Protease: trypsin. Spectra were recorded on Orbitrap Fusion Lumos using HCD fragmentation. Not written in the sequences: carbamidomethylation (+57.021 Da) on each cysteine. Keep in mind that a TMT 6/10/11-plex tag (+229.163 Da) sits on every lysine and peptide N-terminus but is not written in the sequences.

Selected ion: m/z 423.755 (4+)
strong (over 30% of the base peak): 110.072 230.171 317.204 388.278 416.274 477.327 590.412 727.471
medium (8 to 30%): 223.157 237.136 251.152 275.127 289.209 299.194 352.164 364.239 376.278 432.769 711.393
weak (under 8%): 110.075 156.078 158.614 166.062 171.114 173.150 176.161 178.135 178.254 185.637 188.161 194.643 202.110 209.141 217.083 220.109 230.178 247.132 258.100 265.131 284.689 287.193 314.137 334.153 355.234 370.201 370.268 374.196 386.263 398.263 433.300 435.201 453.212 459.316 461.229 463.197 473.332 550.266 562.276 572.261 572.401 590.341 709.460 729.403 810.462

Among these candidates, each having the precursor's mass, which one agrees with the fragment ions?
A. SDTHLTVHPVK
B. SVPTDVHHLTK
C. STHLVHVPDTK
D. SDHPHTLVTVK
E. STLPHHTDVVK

Answer: B

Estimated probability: 99%
Peak labels: imm. H = 110.072, VH-CO internal = 209.141, TD internal = 217.083, HL-CO internal = 223.157, cleaved tag = 230.171, VH internal = 237.136, HH-CO internal = 247.132, HL internal = 251.152, HH internal = 275.127, y3-NH3++ = 287.193, a1 = 289.209, PTD internal = 314.137, b1 = 317.204, DVH internal = 352.164, y4-H2O++ = 355.234, y4++ = 364.239, VHH internal = 374.196, y1 = 376.278, a2 = 388.278, b2-H2O = 398.263, b2 = 416.274, y5++ = 432.769, TDVH internal = 453.212, y2-H2O = 459.316, y2 = 477.327, PTDVH internal = 550.266, y3-H2O = 572.401, y8++ = 590.341, y3 = 590.412, y4-H2O = 709.460, b5-H2O = 711.393, y4 = 727.471, b5 = 729.403, b6-H2O = 810.462